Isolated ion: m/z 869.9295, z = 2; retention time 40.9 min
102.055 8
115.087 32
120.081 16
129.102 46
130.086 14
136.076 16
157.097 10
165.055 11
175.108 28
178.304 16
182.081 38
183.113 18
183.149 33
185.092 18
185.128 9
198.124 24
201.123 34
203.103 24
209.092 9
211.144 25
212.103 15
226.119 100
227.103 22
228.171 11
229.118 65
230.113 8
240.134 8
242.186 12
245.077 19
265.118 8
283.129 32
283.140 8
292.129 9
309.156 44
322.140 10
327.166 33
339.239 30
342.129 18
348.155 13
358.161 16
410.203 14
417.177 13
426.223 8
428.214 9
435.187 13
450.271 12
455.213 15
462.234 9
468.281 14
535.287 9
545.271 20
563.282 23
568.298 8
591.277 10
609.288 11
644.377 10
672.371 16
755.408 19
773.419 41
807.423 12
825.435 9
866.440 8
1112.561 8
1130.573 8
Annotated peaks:
229.12: b2
309.16: TPQ-H2O internal
182.08: y1
201.12: a2
327.17: TPQ internal
283.13: y2
339.24: PLK internal
342.13: DEP internal
672.37: PLKEGF internal
358.16: b3
120.08: immonium F
136.08: immonium Y
455.21: b4
468.28: EPLK internal
435.19: EGFT internal
807.42: b7-H2O
609.29: y5
591.28: y5-H2O
428.21: TPQT internal
825.44: b7
462.23: KEGF internal
265.12: y2-H2O
1130.57: b10
102.06: immonium E
568.30: b5
1112.56: b10-H2O
Proposed sequence: LDEPLKEGFTPQTTY [secure]
Theoretical neutral mass: 1737.8461 Da
Precursor error: -1.0 ppm
Bonds covered: 8 of 14
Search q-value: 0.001
Measured neutral mass: 1737.844 Da
Specificity: one end was not made by the enzyme
Order not shown by the fragments: L1-D2, K6-E7, G8-T10, P11-T13

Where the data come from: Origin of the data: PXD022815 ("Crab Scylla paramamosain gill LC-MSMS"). Origin (species): Scylla paramamosain. Enzyme: trypsin. Recorded with HCD fragmentation (instrument: Orbitrap Fusion Lumos).